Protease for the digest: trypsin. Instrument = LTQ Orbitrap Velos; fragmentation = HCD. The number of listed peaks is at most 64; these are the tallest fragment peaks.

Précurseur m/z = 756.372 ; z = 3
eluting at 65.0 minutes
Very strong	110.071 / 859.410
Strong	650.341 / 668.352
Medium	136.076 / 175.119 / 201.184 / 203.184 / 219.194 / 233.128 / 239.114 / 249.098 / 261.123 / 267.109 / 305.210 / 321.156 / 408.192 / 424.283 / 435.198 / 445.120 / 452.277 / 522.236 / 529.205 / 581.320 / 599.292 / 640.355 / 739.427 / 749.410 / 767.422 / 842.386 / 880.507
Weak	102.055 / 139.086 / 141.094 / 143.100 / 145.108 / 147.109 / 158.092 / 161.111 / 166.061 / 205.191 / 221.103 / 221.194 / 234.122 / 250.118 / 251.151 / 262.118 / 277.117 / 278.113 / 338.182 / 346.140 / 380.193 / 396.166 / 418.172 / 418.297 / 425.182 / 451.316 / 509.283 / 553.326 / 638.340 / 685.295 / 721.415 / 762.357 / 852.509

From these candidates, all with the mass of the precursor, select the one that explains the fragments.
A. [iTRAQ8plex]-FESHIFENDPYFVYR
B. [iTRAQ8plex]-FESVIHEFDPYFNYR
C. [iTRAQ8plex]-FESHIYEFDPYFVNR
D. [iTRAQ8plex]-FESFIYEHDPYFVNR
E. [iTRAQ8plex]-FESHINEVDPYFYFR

Answer B: [iTRAQ8plex]-FESVIHEFDPYFNYR. Matched b and y ions: 6 for A, 11 for B, 4 for C, 4 for D and 4 for E.

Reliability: 0.99
Fragment matches: {"102.055": "immonium E", "110.071": "immonium H", "136.076": "immonium Y", "158.092": "y1-NH3", "175.119": "y1", "233.128": "internal PY-CO", "234.122": "internal FN-CO", "239.114": "internal HE-CO", "249.098": "internal HE-H2O", "250.118": "internal NY-CO", "251.151": "internal IH", "261.123": "internal PY", "262.118": "internal FN", "267.109": "internal HE", "277.117": "internal EF", "278.113": "internal NY", "305.210": "tag ion", "321.156": "y2-NH3", "338.182": "y2", "380.193": "internal IHE", "408.192": "internal PYF", "424.283": "a1", "425.182": "internal YFN", "435.198": "y3-NH3", "452.277": "b1", "509.283": "b6^2", "522.236": "internal PYFN", "529.205": "internal HEFD", "553.326": "a2", "581.320": "b2", "599.292": "y4", "638.340": "b8-H2O^2", "640.355": "a3", "650.341": "b3-H2O", "668.352": "b3", "685.295": "y10-H2O^2", "739.427": "a4", "749.410": "b4-H2O", "762.357": "y5", "767.422": "b4", "842.386": "y6-NH3", "852.509": "a5", "859.410": "y6", "880.507": "b5"}